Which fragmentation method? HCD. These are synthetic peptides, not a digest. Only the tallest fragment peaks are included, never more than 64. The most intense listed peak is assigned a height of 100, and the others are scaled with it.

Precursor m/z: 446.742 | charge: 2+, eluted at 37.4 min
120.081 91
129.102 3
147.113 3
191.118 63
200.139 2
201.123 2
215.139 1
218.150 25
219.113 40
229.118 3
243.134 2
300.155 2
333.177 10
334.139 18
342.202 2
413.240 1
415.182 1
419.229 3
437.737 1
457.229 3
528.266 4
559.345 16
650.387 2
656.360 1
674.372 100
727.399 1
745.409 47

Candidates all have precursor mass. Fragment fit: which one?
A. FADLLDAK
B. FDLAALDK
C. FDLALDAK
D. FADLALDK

FADLLDAK, labeled A.

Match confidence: 0.99
Fragment assignments: F immonium at 120.081, y1-H2O at 129.102, y1 at 147.113, a2 at 191.118, y2-H2O at 200.139, y2-NH3 at 201.123, y2 at 218.150, b2 at 219.113, internal DL at 229.118, internal ADL at 300.155, y3 at 333.177, b3 at 334.139, internal DLL at 342.202, internal ADLL at 413.240, prec-H2O^2 at 437.737, internal DLLD at 457.229, y5 at 559.345, y6-H2O at 656.360, y6 at 674.372, y7-H2O at 727.399, y7 at 745.409